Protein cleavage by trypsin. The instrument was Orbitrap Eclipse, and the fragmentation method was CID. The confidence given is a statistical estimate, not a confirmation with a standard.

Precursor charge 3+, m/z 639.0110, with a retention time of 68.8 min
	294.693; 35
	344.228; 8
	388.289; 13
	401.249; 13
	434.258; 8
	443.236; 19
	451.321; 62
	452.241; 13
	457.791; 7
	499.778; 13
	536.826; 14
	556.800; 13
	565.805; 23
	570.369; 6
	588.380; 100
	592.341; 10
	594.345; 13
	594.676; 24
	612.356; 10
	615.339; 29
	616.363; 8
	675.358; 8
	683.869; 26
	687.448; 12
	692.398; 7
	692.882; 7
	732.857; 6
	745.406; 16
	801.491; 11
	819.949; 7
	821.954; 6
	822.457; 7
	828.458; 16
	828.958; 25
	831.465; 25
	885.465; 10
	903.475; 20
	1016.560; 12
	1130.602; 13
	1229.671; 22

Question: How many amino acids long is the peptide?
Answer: The peptide is 11 residues long.

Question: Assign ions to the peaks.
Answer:
ion	m/z
y1	451.321
y2	588.380
y2^2	294.693
y3	687.448
y3^2	344.228
y4	801.491
y4^2	401.249
y5^2	457.791
y7^2	536.826
b1	434.258
b10^2	732.857
y2-18	570.369
y8-18^2	592.341
y10-98^2	692.398
b3-98	616.363
b4-98	745.406
b6-98	903.475
b7-98	1016.560
b8-98	1130.602
b9-98	1229.671
b10-98^2	683.869

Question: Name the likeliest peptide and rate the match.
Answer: [TMTpro]-ELS[Phospho]EGTLNVHK[TMTpro] (confidence 85%); [TMTpro]-ELSEGT[Phospho]LNVHK[TMTpro] (confidence 15%)
The peaks do not settle the modification site.

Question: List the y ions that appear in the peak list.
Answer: y1, y2, y3, y4, y5 and y7.

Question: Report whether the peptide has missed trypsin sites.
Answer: None present.

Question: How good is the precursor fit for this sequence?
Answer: The calculated value is m/z 639.0109, and the resulting error is +0.1 ppm.